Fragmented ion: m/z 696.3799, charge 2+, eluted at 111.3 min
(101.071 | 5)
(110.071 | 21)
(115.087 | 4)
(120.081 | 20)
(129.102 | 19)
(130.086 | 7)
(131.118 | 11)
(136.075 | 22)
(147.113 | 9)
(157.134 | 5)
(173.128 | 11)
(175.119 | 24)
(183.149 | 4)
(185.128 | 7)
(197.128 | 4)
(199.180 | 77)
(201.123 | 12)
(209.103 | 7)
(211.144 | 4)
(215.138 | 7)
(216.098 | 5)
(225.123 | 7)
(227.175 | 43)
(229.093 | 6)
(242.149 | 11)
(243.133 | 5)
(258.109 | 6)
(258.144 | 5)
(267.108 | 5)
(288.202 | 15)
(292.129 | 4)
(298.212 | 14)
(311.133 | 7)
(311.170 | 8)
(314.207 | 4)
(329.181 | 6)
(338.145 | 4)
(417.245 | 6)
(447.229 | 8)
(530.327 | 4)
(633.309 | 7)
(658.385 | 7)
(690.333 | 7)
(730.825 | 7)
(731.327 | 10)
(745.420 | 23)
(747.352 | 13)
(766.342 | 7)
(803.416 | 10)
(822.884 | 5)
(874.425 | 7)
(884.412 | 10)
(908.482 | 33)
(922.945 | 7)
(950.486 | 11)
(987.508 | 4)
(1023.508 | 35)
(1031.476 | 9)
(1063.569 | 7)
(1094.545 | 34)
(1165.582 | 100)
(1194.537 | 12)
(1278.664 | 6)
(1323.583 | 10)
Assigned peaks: 175.119 [y1] | 288.202 [y2] | 417.245 [y3] | 530.327 [y4] | 658.385 [y5] | 745.420 [y6] | 908.482 [y7] | 1023.508 [y8] | 1094.545 [y9] | 1165.582 [y10] | 1278.664 [y11] | 227.175 [b2] | 298.212 [b3] | 199.180 [a2] | 157.134 [int LA-CO] | 185.128 [int LA] | 215.138 [int IE-CO] | 216.098 [int SQ] | 225.123 [int IE-H2O] | 242.149 [int QI] | 243.133 [int IE] | 258.109 [int AAD] | 311.170 [int SQI-H2O] | 329.181 [int SQI] | 101.071 [immonium Q] | 136.075 [immonium Y]
Proposed peptide: ILAADYSQIELR
Estimated confidence: 50%
Also possible: LLAADYSQIELR [50%]
The I/L forms fit the peaks equally well.
Observed mass: 1390.745 Da

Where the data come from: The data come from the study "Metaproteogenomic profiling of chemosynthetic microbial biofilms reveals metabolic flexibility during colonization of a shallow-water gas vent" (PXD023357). Sample conditions: organism: microbial mat metagenome (Epsilon- and Gammaproteobacteria); material: filamentous microbial biofilm; setting: shallow-water marine gas vent, about 3 m depth; extract: total protein, Laemmli buffer and urea, in-gel trypsin digest; method: label-free nanoLC-MS/MS, C18, Q Exactive HF, data-dependent acquisition. The proteins were cleaved with trypsin.